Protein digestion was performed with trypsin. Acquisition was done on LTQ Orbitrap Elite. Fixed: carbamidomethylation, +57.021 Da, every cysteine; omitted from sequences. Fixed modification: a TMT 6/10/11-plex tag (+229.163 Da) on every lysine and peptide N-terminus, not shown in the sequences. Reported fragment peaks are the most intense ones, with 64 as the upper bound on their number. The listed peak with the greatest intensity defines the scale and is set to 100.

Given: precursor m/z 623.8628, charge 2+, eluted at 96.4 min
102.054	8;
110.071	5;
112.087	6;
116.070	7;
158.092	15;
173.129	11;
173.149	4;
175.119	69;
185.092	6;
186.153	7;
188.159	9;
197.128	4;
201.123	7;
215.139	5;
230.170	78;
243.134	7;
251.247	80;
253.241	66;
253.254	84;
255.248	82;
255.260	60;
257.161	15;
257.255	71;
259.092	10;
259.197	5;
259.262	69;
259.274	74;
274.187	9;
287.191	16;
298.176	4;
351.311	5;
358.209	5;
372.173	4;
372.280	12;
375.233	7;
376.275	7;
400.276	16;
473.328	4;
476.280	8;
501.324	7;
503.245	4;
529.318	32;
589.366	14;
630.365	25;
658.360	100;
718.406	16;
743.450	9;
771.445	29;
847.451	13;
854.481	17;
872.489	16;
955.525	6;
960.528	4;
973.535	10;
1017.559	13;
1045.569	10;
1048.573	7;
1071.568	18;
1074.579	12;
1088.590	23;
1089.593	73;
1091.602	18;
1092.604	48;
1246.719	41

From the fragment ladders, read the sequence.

The precursor has m/z 623.8628 and charge 2+, which gives a neutral mass of 1245.711 Da.

Reading from the C-terminal end, the y series starts at water plus a proton (19.018):
y1 175.119: +156.101 = R
y2 274.187: +99.068 = V
y3 375.233: +101.046 = T
y4 476.280: +101.047 = T
y5 589.366: +113.086 = L/I
y6 718.406: +129.040 = E
y7 847.451: +129.045 = E
y8 960.528: +113.077 = L/I
Going from the last y ion to the whole peptide (MH+): 286.19 = G with the terminal +229.16

The b-ion series, read from the N-terminus, with a start of 1.007 (one proton):
b1 287.191: +286.184 = G with the terminal +229.16
b2 400.276: +113.085 = L/I
b3 529.318: +129.042 = E
b4 658.360: +129.042 = E
b5 771.445: +113.085 = L/I
b6 872.489: +101.044 = T
b7 973.535: +101.046 = T
Going from the last b ion to the whole peptide (MH+ minus water): 255.17 = a gap that may be R + V (this step gives no order)

This spectrum was matched to GIEEITTVR, which has a computed mass of 1245.713 Da. The steps do not tell L from I, so the letters chosen there are not shown by the ladders.

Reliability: 99%
Ion assignments:
658.360 b4
230.170 whole tag
175.119 y1
1246.719 precursor
529.318 b3
771.445 b5
630.365 a4
854.481 b6-H2O
400.276 b2
287.191 b1
718.406 y6
872.489 b6
158.092 y1-NH3
257.161 y2-NH3
589.366 y5
847.451 y7
372.280 a2
973.535 b7
743.450 a5
274.187 y2
102.054 imm E
476.280 y4
375.233 y3
501.324 a3
955.525 b7-H2O
112.087 imm R-NH3
358.209 y3-NH3
259.197 a1
372.173 internal IEE
960.528 y8